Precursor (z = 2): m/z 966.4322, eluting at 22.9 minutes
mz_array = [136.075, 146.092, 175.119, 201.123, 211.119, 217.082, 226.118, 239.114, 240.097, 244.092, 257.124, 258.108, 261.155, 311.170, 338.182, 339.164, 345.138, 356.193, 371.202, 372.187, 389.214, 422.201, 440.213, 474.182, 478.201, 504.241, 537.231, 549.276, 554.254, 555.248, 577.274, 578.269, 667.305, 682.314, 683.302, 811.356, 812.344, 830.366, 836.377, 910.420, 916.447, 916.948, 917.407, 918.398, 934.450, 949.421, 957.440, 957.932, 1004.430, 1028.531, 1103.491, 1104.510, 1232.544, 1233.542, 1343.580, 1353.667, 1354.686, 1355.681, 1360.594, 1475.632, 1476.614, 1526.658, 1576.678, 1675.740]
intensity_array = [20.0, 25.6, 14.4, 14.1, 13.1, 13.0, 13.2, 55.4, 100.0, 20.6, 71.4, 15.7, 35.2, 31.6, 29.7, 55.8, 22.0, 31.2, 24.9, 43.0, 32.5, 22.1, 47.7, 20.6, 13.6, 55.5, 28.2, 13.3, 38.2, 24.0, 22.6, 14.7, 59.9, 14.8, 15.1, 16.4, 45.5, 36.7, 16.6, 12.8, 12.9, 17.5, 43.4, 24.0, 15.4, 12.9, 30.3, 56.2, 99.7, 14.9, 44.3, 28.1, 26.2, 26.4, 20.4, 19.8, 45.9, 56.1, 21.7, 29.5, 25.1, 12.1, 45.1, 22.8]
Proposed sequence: QQVTDQEVSSYYDQNK
Confidence: high
Monoisotopic mass: 1930.8545 Da | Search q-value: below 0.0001 | Measured neutral mass: 1930.850 Da
Ions assigned: {"136.075": "Imm-Y", "201.123": "internal VT", "217.082": "internal TD", "239.114": "b2-H2O", "240.097": "b2-NH3", "244.092": "internal DQ", "257.124": "b2", "258.108": "internal QE", "261.155": "y2", "338.182": "b3-H2O", "339.164": "b3-NH3", "345.138": "internal TDQ", "356.193": "b3", "371.202": "y3-H2O", "372.187": "y3-NH3", "389.214": "y3", "440.213": "b4-NH3", "474.182": "internal TDQE", "504.241": "y4", "554.254": "b5-H2O", "667.305": "y5", "682.314": "b6-H2O", "683.302": "b6-NH3", "811.356": "b7-H2O", "812.344": "b7-NH3", "830.366": "y6", "910.420": "b8-H2O", "917.407": "y7", "1004.430": "y8", "1103.491": "y9", "1232.544": "y10", "1233.542": "y10 iso1", "1343.580": "y11-NH3", "1360.594": "y11", "1475.632": "y12", "1576.678": "y13", "1675.740": "y14"}

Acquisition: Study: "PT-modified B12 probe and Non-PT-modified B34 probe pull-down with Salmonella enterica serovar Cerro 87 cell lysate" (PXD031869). Biological source: Salmonella enterica subsp. enterica serovar Cerro. Recorded for this sample: strain: Cerro 87; material: cell lysate pull-down; medium: LB; treatment: PT-modified DNA probe B12 pull-down. Proteolytic enzyme: trypsin. The instrument in this experiment was Q Exactive.